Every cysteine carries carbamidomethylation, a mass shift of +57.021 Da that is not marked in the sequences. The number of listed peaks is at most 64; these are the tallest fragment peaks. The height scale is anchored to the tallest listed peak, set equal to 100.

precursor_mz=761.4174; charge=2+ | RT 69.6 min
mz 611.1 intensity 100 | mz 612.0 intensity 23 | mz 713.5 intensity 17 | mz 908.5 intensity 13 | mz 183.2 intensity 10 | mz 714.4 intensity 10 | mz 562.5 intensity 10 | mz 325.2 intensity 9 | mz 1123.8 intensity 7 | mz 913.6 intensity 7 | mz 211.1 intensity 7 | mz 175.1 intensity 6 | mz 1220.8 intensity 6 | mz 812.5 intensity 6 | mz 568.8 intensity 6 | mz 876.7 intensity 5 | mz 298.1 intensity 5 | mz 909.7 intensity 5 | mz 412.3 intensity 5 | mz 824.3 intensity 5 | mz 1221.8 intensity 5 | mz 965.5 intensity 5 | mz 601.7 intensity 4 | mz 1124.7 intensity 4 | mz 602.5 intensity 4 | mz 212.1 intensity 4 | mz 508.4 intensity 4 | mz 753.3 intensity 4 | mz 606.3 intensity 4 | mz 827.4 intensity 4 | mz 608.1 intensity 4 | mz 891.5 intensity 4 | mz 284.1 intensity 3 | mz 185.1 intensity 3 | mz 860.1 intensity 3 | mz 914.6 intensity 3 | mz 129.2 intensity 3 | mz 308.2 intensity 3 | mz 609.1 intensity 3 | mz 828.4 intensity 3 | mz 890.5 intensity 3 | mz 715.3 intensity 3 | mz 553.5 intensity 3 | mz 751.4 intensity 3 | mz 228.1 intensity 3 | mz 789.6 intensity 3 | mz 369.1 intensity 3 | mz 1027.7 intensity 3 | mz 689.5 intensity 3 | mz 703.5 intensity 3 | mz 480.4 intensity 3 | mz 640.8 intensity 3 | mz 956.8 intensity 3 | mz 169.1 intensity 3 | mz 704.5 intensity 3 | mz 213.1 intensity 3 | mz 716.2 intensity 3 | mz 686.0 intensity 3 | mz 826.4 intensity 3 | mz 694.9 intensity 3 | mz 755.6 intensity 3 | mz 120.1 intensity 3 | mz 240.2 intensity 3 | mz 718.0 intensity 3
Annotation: 185.1 [b2-H2O]; 284.1 [b3-H2O]; 562.5 [y11^2]; 611.1 [y12^2]; 713.5 [y7]; 714.4 [y7 isotope]; 812.5 [y8]; 913.6 [y9]; 914.6 [y9 isotope]; 1123.8 [y11]; 1124.7 [y11 isotope]; 1220.8 [y12]; 1221.8 [y12 isotope]
ID: DSVPPLTVPVGEGVR
Probability correct: 0.98
Monoisotopic mass: 1520.8199 Da
Error: +0.3 ppm
Bonds covered: 5 of 14
Protein: Uncharacterized protein (TGME49_239010, S8F4W1)
Observed mass: 1520.820 Da

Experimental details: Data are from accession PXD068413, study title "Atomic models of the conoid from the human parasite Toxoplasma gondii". The sample analysed here came from Toxoplasma gondii. The digest was prepared with trypsin. Run on Orbitrap Eclipse. Fragment m/z values are accurate only to about 0.5.